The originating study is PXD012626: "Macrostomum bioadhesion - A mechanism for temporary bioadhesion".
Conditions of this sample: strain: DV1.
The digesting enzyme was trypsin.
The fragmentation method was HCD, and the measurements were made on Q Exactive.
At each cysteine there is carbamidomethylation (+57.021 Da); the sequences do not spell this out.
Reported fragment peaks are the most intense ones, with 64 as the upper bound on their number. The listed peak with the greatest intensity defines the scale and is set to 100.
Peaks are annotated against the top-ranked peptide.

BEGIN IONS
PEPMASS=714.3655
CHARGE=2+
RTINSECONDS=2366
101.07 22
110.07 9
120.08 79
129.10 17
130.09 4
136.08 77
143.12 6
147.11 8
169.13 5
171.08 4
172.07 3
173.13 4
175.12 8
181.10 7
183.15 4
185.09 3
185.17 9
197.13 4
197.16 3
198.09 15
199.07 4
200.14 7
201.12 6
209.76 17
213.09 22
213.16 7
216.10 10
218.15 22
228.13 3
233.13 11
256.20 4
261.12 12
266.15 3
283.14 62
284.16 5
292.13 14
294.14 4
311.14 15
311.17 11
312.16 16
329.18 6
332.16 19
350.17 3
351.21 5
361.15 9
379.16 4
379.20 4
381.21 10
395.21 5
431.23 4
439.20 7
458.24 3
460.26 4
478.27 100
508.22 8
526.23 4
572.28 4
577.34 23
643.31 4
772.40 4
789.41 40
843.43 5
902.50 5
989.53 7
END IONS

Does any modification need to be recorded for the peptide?
No, nothing to report.

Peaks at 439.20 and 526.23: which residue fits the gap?
Peak-to-peak difference 87.03; matches serine (S), residue mass 87.03.

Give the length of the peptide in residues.
A total of 12 residues.

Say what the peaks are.
y(1): 147.11
y(2): 218.15
y(3): 381.21
y(4): 478.27
y(5): 577.34
y(7): 789.41
y(7)^2: 395.21
y(8): 902.50
y(9): 989.53
b(2): 311.14
b(3): 439.20
b(4): 526.23
y(1)-H2O: 129.10
y(1)-NH3: 130.09
y(2)-H2O: 200.14
y(2)-NH3: 201.12
y(4)-H2O: 460.26
y(7)-NH3: 772.40
b(4)-H2O: 508.22
a(2): 283.14
int. VP-CO: 169.13
int. PD-CO: 185.09
int. VP: 197.13
int. QS-H2O: 198.09
int. PD: 213.09
int. QS: 216.10
int. PY-CO: 233.13
int. PY: 261.12
int. YQ: 292.13
int. QSL-H2O: 311.17
int. PDV: 312.16
int. QSL: 329.18
int. PYA: 332.16
int. YQS-H2O: 361.15
int. YQS: 379.16
int. VPYA: 431.23
int. PDVPY: 572.28
int. PDVPYA: 643.31
Q immonium: 101.07
F immonium: 120.08
Y immonium: 136.08

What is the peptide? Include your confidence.
FYQSLPDVPYAK
Estimated confidence: 99%
Not ruled out: none

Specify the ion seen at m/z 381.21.
The peak at m/z 381.21 is assigned to y(3), which represents the last 3 residues (YAK), charge 1+.

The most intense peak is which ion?
m/z 478.27 is due to y(4), that is, the last 4 residues (PYAK), charge 1+.